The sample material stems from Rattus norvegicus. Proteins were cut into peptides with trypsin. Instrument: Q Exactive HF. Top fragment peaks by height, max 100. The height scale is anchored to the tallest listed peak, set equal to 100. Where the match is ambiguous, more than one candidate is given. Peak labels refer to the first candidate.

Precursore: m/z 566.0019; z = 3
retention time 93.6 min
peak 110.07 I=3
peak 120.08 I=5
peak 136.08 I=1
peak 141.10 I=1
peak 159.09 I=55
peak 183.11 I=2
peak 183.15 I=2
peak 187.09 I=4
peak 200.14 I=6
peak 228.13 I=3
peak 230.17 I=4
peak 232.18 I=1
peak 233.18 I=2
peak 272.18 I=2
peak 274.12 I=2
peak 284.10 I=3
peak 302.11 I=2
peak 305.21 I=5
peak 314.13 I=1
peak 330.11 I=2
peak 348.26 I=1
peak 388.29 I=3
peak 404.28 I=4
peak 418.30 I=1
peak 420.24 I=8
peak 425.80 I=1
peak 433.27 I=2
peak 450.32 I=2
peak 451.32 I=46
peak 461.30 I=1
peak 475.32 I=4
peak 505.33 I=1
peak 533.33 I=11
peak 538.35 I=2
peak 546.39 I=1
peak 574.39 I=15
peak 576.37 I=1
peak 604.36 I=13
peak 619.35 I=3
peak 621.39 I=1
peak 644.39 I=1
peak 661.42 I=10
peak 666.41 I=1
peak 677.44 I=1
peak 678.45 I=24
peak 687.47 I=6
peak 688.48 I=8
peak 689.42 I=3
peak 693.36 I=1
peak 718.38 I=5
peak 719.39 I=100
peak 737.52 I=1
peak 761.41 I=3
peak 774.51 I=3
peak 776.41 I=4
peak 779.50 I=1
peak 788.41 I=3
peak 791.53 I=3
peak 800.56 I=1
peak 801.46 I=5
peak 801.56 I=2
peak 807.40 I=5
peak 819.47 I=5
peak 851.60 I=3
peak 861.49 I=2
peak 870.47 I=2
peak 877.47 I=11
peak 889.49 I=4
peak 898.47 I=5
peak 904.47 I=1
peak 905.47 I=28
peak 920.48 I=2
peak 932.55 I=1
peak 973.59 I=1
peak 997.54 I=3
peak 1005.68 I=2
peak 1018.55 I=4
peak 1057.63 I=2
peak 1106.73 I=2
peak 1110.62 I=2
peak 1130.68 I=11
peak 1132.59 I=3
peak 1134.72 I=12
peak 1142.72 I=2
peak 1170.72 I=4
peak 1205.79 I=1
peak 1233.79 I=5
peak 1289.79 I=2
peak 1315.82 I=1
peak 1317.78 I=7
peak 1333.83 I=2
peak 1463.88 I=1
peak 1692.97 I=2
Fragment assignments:
y1 +K[+304.2071]: 451.32
y3 +NI: 678.45
y4 +L: 791.53
b1 +[+304.2071]-D: 420.24
b2 +L: 533.33
b3 +A: 604.36
b4 +D: 719.39
b5 +W: 905.47
b6 +L: 1018.55
b7 +N: 1132.59
y2-H2O: 546.39
y3-NH3: 661.42
y4-NH3: 774.51
a2: 505.33
a3: 576.37
a5: 877.47
LN-CO internal: 200.14
LN internal: 228.13
DW-CO internal: 274.12
DW internal: 302.11
W immonium: 159.09
intact tag: 305.21
Possible peptides:
- [+304.2071]-DLADWLNIK[+304.2071], secure
Chemical formula: C66[13C]14H128N14[15N]4O21
Theoretical neutral mass: 1694.9853 Da
Precursor error: -0.8 ppm
Bond coverage: 8 of 8
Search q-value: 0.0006
Protein: Activating signal cointegrator 1 complex subunit 3 (Ascc3, F1LPQ2)
Species: Rattus norvegicus
Observed mass: 1694.984 Da
Order not shown by the fragments: none